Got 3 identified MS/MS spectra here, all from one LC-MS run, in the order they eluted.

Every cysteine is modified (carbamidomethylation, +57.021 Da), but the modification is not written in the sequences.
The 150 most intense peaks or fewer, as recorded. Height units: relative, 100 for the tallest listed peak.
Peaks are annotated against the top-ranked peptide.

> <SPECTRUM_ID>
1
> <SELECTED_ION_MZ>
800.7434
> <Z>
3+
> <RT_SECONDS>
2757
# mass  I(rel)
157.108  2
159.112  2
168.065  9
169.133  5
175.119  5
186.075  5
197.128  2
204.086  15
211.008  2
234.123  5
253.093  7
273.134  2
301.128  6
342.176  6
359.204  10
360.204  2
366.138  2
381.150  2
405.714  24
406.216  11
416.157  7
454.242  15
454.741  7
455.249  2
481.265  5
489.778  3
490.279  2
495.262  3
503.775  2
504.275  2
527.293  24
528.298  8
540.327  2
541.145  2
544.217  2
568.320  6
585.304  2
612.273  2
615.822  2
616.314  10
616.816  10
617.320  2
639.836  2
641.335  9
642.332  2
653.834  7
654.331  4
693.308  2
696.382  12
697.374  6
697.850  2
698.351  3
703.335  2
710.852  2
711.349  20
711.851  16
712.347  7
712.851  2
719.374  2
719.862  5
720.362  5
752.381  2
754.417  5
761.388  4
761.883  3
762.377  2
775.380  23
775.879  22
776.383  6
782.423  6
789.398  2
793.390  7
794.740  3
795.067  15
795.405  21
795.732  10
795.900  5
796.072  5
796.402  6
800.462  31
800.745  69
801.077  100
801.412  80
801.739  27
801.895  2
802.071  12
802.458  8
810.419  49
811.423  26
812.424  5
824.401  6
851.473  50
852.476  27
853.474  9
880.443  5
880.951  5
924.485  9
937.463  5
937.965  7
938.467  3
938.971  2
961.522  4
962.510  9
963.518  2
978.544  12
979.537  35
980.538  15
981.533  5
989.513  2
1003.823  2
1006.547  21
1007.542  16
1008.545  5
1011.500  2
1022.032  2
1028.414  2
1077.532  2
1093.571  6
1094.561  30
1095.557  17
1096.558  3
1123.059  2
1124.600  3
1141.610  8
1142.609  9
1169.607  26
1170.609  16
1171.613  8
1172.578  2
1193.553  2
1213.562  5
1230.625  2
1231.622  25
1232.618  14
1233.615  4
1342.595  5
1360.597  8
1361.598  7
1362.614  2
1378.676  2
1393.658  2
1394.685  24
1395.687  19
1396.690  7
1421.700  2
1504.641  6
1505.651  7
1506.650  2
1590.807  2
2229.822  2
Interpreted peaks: 175.119 [y1 +R]; 359.204 [y3 +PS]; 527.293 [y5 +PA]; 641.335 [y6 +N]; 754.417 [y7 +L]; 851.473 [y8 +P]; 979.537 [y9 +Q]; 1094.561 [y10 +N[Deamidated]]; 1231.622 [y11 +H]; 616.314 [y11(2+)]; 1394.685 [y12 +Y]; 697.850 [y12(2+)]; 1590.807 [y14 +PV]; 568.320 [b6]; 696.382 [b7 +Q]; 810.419 [b8 +N]; 405.714 [b8(2+)]; 454.242 [b9(2+) +P]; 1006.547 [b10 +V]; 503.775 [b10(2+)]; 1169.607 [b11 +Y]; 585.304 [b11(2+)]; 653.834 [b12(2+) +H]; 1421.700 [b13 +N[Deamidated]]; 711.349 [b13(2+)]; 775.380 [b14(2+) +Q]; 880.443 [b16(2+) +PL]; 937.463 [b17(2+) +N]; 157.108 [y1-H2O]; 342.176 [y3-NH3]; 961.522 [y9-H2O]; 962.510 [y9-NH3]; 481.265 [y9-H2O(2+)]; 1077.532 [y10-NH3]; 793.390 [b8-NH3]; 989.513 [b10-NH3]; 495.262 [b10-NH3(2+)]; 540.327 [a6]; 782.423 [a8]; 978.544 [a10]; 1141.610 [a11]; 794.740 [parent-H2O(3+)]; 795.067 [parent-NH3(3+)]; 800.745 [parent(3+)]; 169.133 [internal PV-CO]; 197.128 [internal PV]; 253.093 [internal HN[Deamidated]]; 273.134 [internal YH-CO]; 301.128 [internal YH]; 381.150 [internal HN[Deamidated]Q]; 416.157 [internal YHN[Deamidated]]; 544.217 [internal YHN[Deamidated]Q]; 360.204 [y3+i]; 406.216 [b8(2+)+i]; 454.741 [b9(2+)+i]; 528.298 [y5+i]; 616.816 [y11(2+)+i]; 617.320 [y11(2+)+2i]; 654.331 [b12(2+)+i]; 698.351 [y12(2+)+i]; 711.851 [b13(2+)+i]; 712.347 [b13(2+)+2i]; 712.851 [b13(2+)+3i]; 775.879 [b14(2+)+i]; 776.383 [b14(2+)+2i]; 795.405 [parent-NH3(3+)+i]; 801.077 [parent(3+)+i]; 801.412 [parent(3+)+2i]; 811.423 [b8+i]; 812.424 [b8+2i]; 852.476 [y8+i]; 853.474 [y8+2i]; 880.951 [b16(2+)+i]; 937.965 [b17(2+)+i]; 938.467 [b17(2+)+2i]; 938.971 [b17(2+)+3i]; 963.518 [y9-NH3+i]; 980.538 [y9+i]; 981.533 [y9+2i]; 1007.542 [b10+i]; 1008.545 [b10+2i]; 1095.557 [y10+i]; 1096.558 [y10+2i]; 1142.609 [a11+i]; 1170.609 [b11+i]; 1171.613 [b11+2i]; 1232.618 [y11+i]; 1233.615 [y11+2i]; 1395.687 [y12+i]; 1396.690 [y12+2i]
ID: RPAGSVQNPVYHN[Deamidated]QPLNPAPSR [confident]
Chemical formula: C104H162N34O32
Precursor mass error: -0.4 ppm

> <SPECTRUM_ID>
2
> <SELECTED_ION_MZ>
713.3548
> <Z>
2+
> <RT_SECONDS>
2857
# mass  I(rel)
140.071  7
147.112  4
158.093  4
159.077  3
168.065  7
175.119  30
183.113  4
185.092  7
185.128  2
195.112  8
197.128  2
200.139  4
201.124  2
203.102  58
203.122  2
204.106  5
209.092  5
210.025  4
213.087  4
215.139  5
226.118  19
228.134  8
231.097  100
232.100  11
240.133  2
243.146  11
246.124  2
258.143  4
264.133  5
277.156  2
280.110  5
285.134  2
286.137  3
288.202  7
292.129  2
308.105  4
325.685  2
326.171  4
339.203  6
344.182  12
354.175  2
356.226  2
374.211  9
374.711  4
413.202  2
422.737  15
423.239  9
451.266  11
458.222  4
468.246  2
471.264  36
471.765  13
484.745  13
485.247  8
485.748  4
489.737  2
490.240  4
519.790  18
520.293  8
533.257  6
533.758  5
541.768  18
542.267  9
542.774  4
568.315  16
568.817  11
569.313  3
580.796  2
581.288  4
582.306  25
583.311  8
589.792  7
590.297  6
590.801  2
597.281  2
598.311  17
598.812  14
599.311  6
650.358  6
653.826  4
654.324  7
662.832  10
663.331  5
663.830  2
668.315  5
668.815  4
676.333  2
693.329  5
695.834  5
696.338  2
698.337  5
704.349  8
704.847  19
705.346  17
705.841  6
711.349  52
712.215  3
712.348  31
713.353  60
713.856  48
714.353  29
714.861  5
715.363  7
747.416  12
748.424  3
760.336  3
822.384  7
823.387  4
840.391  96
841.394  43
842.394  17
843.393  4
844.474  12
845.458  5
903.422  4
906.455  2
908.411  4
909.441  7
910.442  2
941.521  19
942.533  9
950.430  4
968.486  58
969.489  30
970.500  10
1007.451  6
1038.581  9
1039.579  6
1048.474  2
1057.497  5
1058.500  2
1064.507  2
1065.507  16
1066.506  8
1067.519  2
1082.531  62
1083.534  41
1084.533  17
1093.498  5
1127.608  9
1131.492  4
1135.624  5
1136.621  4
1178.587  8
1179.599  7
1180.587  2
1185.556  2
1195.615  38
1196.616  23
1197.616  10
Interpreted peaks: 175.119 [y1 +R]; 288.202 [y2 +I]; 451.266 [y3 +Y]; 582.306 [y4 +M]; 711.349 [y5 +E]; 840.391 [y6 +E]; 968.486 [y7 +K]; 484.745 [y7(2+)]; 1082.531 [y8 +N]; 541.768 [y8(2+)]; 1195.615 [y9 +L]; 598.311 [y9(2+)]; 662.832 [y10(2+) +E]; 231.097 [b2 +TE]; 344.182 [b3 +L]; 458.222 [b4 +N]; 158.093 [y1-NH3]; 822.384 [y6-H2O]; 1065.507 [y8-NH3]; 533.257 [y8-NH3(2+)]; 1178.587 [y9-NH3]; 589.792 [y9-NH3(2+)]; 653.826 [y10-H2O(2+)]; 654.324 [y10-NH3(2+)]; 213.087 [b2-H2O]; 326.171 [b3-H2O]; 698.337 [b6-NH3]; 203.102 [a2]; 704.349 [parent-H2O(2+)]; 704.847 [parent-NH3(2+)]; 713.353 [parent(2+)]; 200.139 [internal LN-CO]; 228.134 [internal LN]; 240.133 [internal KE-H2O]; 243.146 [internal NK]; 258.143 [internal KE]; 277.156 [internal YI]; 204.106 [a2+i]; 232.100 [b2+i]; 485.247 [y7(2+)+i]; 485.748 [y7(2+)+2i]; 533.758 [y8-NH3(2+)+i]; 542.267 [y8(2+)+i]; 583.311 [y4+i]; 590.297 [y9-NH3(2+)+i]; 590.801 [y9-NH3(2+)+2i]; 598.812 [y9(2+)+i]; 599.311 [y9(2+)+2i]; 663.331 [y10(2+)+i]; 663.830 [y10(2+)+2i]; 705.346 [parent-NH3(2+)+i]; 712.348 [y5+i]; 713.856 [parent(2+)+i]; 714.353 [parent(2+)+2i]; 823.387 [y6-H2O+i]; 841.394 [y6+i]; 842.394 [y6+2i]; 843.393 [y6+3i]; 969.489 [y7+i]; 970.500 [y7+2i]; 1066.506 [y8-NH3+i]; 1067.519 [y8-NH3+2i]; 1083.534 [y8+i]; 1084.533 [y8+2i]; 1179.599 [y9-NH3+i]; 1196.616 [y9+i]; 1197.616 [y9+2i]
ID: TELNKEEMYIR [confident]
Chemical formula: C61H100N16O21S
Precursor mass error: -1.3 ppm

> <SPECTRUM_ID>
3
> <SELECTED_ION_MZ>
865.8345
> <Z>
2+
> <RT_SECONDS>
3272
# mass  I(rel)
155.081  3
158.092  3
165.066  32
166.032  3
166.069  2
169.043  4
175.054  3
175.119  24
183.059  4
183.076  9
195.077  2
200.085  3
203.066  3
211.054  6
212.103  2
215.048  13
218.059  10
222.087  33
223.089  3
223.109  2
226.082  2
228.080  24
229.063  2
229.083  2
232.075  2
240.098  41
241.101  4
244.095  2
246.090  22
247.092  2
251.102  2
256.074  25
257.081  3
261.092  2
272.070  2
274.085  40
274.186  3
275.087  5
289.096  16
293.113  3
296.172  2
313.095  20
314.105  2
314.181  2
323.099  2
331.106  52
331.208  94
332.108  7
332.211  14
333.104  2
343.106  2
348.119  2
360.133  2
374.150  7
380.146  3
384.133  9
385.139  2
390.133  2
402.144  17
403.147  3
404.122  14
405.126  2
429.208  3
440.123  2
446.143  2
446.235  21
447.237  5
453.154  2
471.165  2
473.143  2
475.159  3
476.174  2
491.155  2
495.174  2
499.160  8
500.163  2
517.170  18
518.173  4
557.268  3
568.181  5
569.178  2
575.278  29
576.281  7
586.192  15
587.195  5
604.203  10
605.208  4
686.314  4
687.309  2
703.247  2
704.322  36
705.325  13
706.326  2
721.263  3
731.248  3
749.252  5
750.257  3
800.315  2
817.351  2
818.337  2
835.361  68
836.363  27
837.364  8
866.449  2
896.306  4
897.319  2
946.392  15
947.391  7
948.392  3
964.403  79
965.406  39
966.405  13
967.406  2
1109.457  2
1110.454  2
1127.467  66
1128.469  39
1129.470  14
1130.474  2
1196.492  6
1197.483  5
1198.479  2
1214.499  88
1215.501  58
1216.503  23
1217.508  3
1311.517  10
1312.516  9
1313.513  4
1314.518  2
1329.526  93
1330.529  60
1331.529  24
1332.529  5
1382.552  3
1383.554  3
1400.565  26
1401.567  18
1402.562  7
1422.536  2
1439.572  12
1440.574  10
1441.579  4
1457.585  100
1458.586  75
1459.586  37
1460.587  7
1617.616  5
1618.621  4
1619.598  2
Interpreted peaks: 175.119 [y1 +R]; 274.186 [y2 +V]; 331.208 [y3 +G]; 446.235 [y4 +D]; 575.278 [y5 +E]; 704.322 [y6 +E]; 835.361 [y7 +M]; 964.403 [y8 +E]; 1127.467 [y9 +Y]; 1214.499 [y10 +S]; 1329.526 [y11 +D]; 1400.565 [y12 +A]; 1457.585 [y13 +G]; 1617.616 [y14 +C]; 274.085 [b2 +[Acetyl]-AC]; 331.106 [b3 +G]; 402.144 [b4 +A]; 517.170 [b5 +D]; 604.203 [b6 +S]; 896.306 [b8 +YE]; 158.092 [y1-NH3]; 314.181 [y3-NH3]; 429.208 [y4-NH3]; 557.268 [y5-H2O]; 686.314 [y6-H2O]; 817.351 [y7-H2O]; 818.337 [y7-NH3]; 946.392 [y8-H2O]; 1109.457 [y9-H2O]; 1196.492 [y10-H2O]; 1311.517 [y11-H2O]; 1382.552 [y12-H2O]; 1439.572 [y13-H2O]; 256.074 [b2-H2O]; 313.095 [b3-H2O]; 384.133 [b4-H2O]; 499.160 [b5-H2O]; 586.192 [b6-H2O]; 749.252 [b7-H2O]; 246.090 [a2]; 374.150 [a4]; 203.066 [internal DS]; 218.059 [internal CG]; 223.109 [internal SY-CO]; 251.102 [internal SY]; 261.092 [internal EM]; 289.096 [internal CGA]; 293.113 [internal YE]; 380.146 [internal SYE]; 390.133 [internal EME]; 404.122 [internal CGAD]; 495.174 [internal DSYE]; 247.092 [a2+i]; 257.081 [b2-H2O+i]; 275.087 [b2+i]; 332.108 [b3+i]; 332.211 [y3+i]; 385.139 [b4-H2O+i]; 403.147 [b4+i]; 405.126 [internal CGAD+i]; 447.237 [y4+i]; 500.163 [b5-H2O+i]; 518.173 [b5+i]; 576.281 [y5+i]; 587.195 [b6-H2O+i]; 605.208 [b6+i]; 705.325 [y6+i]; 706.326 [y6+2i]; 750.257 [b7-H2O+i]; 836.363 [y7+i]; 837.364 [y7+2i]; 947.391 [y8-H2O+i]; 948.392 [y8-H2O+2i]; 965.406 [y8+i]; 966.405 [y8+2i]; 967.406 [y8+3i]; 1110.454 [y9-H2O+i]; 1128.469 [y9+i]; 1129.470 [y9+2i]; 1130.474 [y9+3i]; 1215.501 [y10+i]; 1216.503 [y10+2i]; 1217.508 [y10+3i]; 1312.516 [y11-H2O+i]; 1313.513 [y11-H2O+2i]; 1314.518 [y11-H2O+3i]; 1330.529 [y11+i]; 1331.529 [y11+2i]; 1332.529 [y11+3i]; 1383.554 [y12-H2O+i]; 1401.567 [y12+i]; 1402.562 [y12+2i]; 1440.574 [y13-H2O+i]; 1441.579 [y13-H2O+2i]; 1458.586 [y13+i]; 1459.586 [y13+2i]; 1460.587 [y13+3i]; 1618.621 [y14+i]
ID: [Acetyl]-ACGADSYEMEEDGVR [confident]
Chemical formula: C68H103N19O30S2
Precursor mass error: -0.9 ppm

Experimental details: The sample was obtained from Homo sapiens. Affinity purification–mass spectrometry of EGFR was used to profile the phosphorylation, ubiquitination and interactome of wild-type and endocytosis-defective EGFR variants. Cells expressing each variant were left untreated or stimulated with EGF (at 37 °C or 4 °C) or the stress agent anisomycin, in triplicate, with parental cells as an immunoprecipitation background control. Recorded for this sample: material: cells; genotype: wild type EGFR; extract: EGFR immunoprecipitate; method: AP-MS, Q Exactive. Digestion of the proteins employed trypsin. The fragmentation method was HCD.